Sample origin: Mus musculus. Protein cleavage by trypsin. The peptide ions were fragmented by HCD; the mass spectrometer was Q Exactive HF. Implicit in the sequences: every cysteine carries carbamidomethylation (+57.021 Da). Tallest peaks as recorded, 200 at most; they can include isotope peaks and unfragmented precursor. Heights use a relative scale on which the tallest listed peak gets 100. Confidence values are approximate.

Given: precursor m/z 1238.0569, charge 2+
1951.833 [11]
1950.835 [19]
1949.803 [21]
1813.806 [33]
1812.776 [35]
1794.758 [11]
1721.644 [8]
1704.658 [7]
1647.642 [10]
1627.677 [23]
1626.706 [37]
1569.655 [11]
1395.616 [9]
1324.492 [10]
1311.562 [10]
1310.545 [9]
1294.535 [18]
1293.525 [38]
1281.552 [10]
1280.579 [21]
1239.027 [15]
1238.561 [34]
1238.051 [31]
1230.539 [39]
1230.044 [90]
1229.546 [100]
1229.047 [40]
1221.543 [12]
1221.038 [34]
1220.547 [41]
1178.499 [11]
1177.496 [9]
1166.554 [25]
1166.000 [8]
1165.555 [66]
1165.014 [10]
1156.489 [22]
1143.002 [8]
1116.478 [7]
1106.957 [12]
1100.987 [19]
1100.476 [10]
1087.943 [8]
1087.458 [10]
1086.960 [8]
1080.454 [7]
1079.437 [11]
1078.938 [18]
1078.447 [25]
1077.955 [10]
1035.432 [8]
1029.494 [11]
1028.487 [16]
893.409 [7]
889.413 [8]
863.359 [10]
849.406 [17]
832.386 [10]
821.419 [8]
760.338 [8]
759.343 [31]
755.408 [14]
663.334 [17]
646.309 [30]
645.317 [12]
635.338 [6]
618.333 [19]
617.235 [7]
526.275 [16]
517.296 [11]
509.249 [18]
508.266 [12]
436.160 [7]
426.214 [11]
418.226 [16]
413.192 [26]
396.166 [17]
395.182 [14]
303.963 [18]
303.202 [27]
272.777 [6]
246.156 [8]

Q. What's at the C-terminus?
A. Lysine [K].

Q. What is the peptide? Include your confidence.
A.
  QFHLHWGSSDDHGSEHTVDGVK - 99%

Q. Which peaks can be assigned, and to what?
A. y3 at 303.202 | y4 at 418.226 | y5 at 517.296 | y6 at 618.333 | y7 at 755.408 | y10 at 1028.487 | y11 at 1165.555 | y12 at 1280.579 | y13 at 1395.616 | y15 at 1569.655 | y16 at 1626.706 | y17 at 1812.776 | y18 at 1949.803 | y20^2+ at 1100.476 | b3 at 413.192 | b4 at 526.275 | b5 at 663.334 | b6 at 849.406 | b11 at 1310.545 | b19^2+ at 1086.960 | b21^2+ at 1165.014 | y17-H2O at 1794.758 | b3-H2O at 395.182 | b3-NH3 at 396.166 | b4-H2O at 508.266 | b4-NH3 at 509.249 | b5-H2O at 645.317 | b5-NH3 at 646.309 | b6-NH3 at 832.386 | b7-NH3 at 889.413 | b10-H2O at 1177.496 | b10-NH3 at 1178.499 | b11-NH3 at 1293.525 | b19-H2O^2+ at 1077.955 | b19-NH3^2+ at 1078.447 | b20-NH3^2+ at 1106.957 | b21-NH3^2+ at 1156.489 | a5 at 635.338 | a6 at 821.419 | precursor-H2O^2+ at 1229.047 | precursor-NH3^2+ at 1229.546 | precursor^2+ at 1238.051 | y10 isotope at 1029.494 | b19^2+ isotope at 1087.458 | y20^2+ isotope at 1100.987 | y11 isotope at 1166.554 | precursor-NH3^2+ isotope at 1230.044 | precursor-NH3^2+ 2nd isotope at 1230.539 | precursor^2+ isotope at 1238.561 | b11-NH3 isotope at 1294.535

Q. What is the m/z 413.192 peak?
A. The annotation at m/z 413.192 is b3, which stands for the first 3 residues (QFH), charge 1+.

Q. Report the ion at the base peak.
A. At m/z 1229.546: precursor-NH3^2+, corresponding to the whole peptide after loss of ammonia.